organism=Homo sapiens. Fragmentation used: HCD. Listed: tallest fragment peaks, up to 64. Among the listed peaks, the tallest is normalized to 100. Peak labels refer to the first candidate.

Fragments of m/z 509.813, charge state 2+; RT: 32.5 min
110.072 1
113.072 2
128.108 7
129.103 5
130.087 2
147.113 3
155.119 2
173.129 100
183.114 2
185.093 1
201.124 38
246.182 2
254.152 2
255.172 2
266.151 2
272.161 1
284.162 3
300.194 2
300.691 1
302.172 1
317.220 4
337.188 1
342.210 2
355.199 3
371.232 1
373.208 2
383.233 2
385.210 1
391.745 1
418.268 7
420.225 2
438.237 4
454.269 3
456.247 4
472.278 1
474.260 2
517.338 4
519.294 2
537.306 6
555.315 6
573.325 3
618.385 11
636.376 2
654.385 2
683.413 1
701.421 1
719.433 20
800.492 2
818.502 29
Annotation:
* 147.113 = y1 +K
* 246.182 = y2 +V
* 317.220 = y3 +A
* 418.268 = y4 +T
* 517.338 = y5 +V
* 618.385 = y6 +T
* 719.433 = y7 +T
* 818.502 = y8 +V
* 201.124 = b2 +TV
* 300.194 = b3 +V
* 129.103 = y1-H2O
* 130.087 = y1-NH3
* 300.691 = y6-H2O++
* 701.421 = y7-H2O
* 800.492 = y8-H2O
* 183.114 = b2-H2O
* 383.233 = b4-H2O
* 173.129 = a2
* 254.152 = internal VTA-H2O
* 272.161 = internal VTA
* 284.162 = internal VTT-H2O
* 302.172 = internal VTT
* 371.232 = internal VTAV
* 373.208 = internal TVTA
Peptide matches:
1. TVVTTVTAVK 0.99
Modifications: none
Molecular formula: C45H83N11O15
Calculated mass: 1017.6070 Da
Source protein: C2 domain-containing protein 2 (C2CD2, Q9Y426)
Measured neutral mass: 1017.611 Da
Residues the ladder does not order: T1-V2